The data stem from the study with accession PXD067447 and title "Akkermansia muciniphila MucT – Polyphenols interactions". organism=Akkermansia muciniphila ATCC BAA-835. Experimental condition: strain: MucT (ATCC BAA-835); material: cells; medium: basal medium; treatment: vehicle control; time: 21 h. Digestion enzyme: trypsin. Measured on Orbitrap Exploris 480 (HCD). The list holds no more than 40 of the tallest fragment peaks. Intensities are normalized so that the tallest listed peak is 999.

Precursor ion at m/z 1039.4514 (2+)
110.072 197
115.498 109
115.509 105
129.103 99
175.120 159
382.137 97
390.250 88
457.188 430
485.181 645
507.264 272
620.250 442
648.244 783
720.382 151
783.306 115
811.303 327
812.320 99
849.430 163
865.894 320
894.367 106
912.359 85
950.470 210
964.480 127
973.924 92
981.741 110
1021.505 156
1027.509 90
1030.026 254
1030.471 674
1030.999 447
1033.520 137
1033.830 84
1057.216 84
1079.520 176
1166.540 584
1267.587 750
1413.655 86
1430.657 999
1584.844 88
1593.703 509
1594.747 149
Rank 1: MTDHYYTSETENVGQFR [0.99]
Modified residues: none; Precursor mass error: +1.7 ppm; Share of listed intensity explained: 70%; Bonds covered: 12 of 16; Protein match: OsmC family protein (Amuc_1538, B2ULH2); Measured neutral mass: 2076.888 Da; Order taken from the database: T2-D3, N12-V13, G14-F16
Interpreted peaks: y1 +R 175.120, y4 +GQF 507.264, y6 +NV 720.382, y7 +E 849.430, y8 +T 950.470, y9 +E 1079.520, y10 +S 1166.540, y11 +T 1267.587, y12 +Y 1430.657, y13 +Y 1593.703, y14(2+) +H 865.894, y16(2+) +TD 973.924, b4 485.181, b5 +Y 648.244, b6 +Y 811.303, b7 +T 912.359, y12-NH3 1413.655, a4 457.188, a5 620.250, immonium H 110.072